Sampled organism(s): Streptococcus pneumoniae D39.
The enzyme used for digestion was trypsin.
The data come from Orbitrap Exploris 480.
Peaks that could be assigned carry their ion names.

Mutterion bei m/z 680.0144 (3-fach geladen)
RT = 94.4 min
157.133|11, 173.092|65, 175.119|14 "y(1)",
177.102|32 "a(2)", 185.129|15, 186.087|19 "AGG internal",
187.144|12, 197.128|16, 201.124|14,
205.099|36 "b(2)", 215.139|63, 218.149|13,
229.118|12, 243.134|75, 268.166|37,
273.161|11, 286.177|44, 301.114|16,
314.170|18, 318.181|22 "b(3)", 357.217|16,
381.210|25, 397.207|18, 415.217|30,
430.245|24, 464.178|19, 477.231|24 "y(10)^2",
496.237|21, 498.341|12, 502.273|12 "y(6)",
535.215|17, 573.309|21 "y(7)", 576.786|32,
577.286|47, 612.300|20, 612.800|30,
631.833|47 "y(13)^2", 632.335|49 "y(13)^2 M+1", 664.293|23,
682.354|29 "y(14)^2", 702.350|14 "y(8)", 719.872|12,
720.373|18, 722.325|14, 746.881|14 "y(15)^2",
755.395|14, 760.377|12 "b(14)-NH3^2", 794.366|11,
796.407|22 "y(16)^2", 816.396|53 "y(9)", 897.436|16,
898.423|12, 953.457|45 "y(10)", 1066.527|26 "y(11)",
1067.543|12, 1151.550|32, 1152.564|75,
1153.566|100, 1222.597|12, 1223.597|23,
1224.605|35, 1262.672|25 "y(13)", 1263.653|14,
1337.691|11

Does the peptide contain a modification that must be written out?
No, none to report.

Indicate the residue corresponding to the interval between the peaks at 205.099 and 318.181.
The difference is 113.082, which corresponds to leucine or isoleucine (L/I), residue mass 113.084.

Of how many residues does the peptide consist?
It contains 20 residues.

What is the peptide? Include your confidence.
#1 GFLEVETPVLHNEAGGAAAR (very high, 99%)

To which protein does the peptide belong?
Lysine--tRNA ligase (lysS, Q04LI2), residues 196 to 215.